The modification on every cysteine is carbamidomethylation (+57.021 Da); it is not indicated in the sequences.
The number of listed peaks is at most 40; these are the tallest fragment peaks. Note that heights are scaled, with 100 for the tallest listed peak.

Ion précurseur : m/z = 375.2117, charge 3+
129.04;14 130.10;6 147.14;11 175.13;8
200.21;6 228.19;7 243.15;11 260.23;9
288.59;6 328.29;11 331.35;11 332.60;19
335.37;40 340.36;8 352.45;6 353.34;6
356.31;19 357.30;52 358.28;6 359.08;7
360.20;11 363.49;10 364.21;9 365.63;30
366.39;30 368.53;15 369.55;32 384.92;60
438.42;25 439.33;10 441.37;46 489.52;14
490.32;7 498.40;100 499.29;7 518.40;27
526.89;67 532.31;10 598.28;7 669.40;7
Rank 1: AGNLVANIHSK - near certain
Calculated mass: 1122.6146 Da; Error: -1.1 ppm; Cleavages seen: 7 of 10; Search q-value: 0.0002; Precursor neutral mass: 1122.613 Da; Order not shown by the fragments: N7-S10
What each peak is:
ion	m/z
b2	129.04
y1	147.14
y5³⁺	200.21
b5²⁺	228.19
b3	243.15
a4	328.29
y6²⁺	335.37
y3-H2O	353.34
b4	356.31
b8-H2O²⁺	368.53
precursor-H2O³⁺	369.55
y7²⁺	384.92
y8²⁺	441.37
b10²⁺ or y9-H2O²⁺	489.52
y9²⁺	498.40
y10²⁺	526.89
y5	598.28
y6	669.40

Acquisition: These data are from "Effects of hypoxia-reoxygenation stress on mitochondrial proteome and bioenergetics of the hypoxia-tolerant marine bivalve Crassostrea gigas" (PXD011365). The sample was taken from Magallana gigas. Sample details: material: gill mitochondria; extract: phosphoprotein-enriched mitochondrial proteins. The protein sample was treated with trypsin for digestion. Expect fragment mass errors of up to 0.5 m/z.